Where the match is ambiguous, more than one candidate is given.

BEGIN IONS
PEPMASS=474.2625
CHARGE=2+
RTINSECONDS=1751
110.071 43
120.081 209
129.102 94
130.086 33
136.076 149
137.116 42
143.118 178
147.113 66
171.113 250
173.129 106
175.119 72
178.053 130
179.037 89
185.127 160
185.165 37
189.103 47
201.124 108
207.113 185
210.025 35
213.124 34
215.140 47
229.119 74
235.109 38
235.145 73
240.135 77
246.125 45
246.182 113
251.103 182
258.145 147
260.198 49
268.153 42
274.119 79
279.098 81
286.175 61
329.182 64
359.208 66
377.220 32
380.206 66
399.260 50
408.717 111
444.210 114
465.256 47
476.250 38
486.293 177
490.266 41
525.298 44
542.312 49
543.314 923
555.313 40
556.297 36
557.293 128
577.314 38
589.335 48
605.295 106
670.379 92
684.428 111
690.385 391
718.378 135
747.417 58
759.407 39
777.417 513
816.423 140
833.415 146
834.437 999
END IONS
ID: ISQFIDPK [0.50]; or LSQMILDK [0.45]
The fragments do not clearly separate these candidates.
Annotation for the leading candidate: y7 at 834.44; F immonium at 120.08; y7-H2O at 816.42; y7-H2O++ at 408.72; b2 at 201.12; a2 at 173.13; y1-H2O at 129.10; y1 at 147.11; b3 at 329.18; b5 at 589.34; precursor-H2O++ at 465.26; b4 at 476.25; y1-NH3 at 130.09

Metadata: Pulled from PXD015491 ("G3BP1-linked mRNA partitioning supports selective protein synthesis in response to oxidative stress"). The sample analysed here came from Homo sapiens. The study asks how the stress granule nucleator G3BP1 partitions mRNAs and proteins under arsenite-induced oxidative stress in prostate cancer PC-3 cells. For proteomics, APEX proximity labelling compared heavy SILAC cells expressing APEX-G3BP1 with light SILAC cells expressing empty APEX vector, with or without arsenite. Biotinylated proteins were pulled down with streptavidin and the light and heavy samples were mixed per run. Experimental condition: strain: PC-3; material: cells; extract: streptavidin pull-down of APEX-biotinylated proteins; silac mix: light empty-vector APEX control and heavy APEX-G3BP1. The proteins underwent trypsin digestion. Mass spectrometer Orbitrap Fusion Lumos, fragmentation HCD.